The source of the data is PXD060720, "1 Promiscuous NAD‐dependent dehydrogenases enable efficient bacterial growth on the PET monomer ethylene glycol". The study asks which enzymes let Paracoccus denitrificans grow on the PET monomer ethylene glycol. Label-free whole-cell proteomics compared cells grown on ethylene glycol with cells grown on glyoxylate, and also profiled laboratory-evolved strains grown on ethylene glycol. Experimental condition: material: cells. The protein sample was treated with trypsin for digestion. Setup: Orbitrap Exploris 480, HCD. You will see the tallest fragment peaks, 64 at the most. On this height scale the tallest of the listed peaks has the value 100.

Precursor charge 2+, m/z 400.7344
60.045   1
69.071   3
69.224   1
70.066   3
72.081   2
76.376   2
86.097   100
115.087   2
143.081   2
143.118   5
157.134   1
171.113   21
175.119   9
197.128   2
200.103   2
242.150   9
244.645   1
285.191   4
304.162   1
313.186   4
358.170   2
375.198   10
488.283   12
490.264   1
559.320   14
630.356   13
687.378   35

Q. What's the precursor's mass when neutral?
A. 799.454 Da, from (m/z − 1.00728) × 2.

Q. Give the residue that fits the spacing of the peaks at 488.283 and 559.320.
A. Gap 71.037: alanine (A), residue mass 71.037.

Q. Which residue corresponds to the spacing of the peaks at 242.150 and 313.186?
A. The residue mass of alanine (A) is 71.037, which matches the gap of 71.036.

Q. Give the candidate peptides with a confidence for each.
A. IGAAIAER
Probability correct: 0.99

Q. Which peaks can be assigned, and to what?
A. immonium L/I (86.097); AA-CO internal (115.087); AA internal (143.081); a2 (143.118); b2 (171.113); y1 (175.119); GAA internal (200.103); b3 (242.150); y4 2+ (244.645); a4 (285.191); y2 (304.162); b4 (313.186); y3-NH3 (358.170); y3 (375.198); y4 (488.283); y5 (559.320); y6 (630.356); y7 (687.378)

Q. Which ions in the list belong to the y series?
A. y1, y2, y3, y4, y5, y6 and y7.

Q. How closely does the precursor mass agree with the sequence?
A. The theoretical m/z is 400.7349, which gives an error of -1.2 ppm.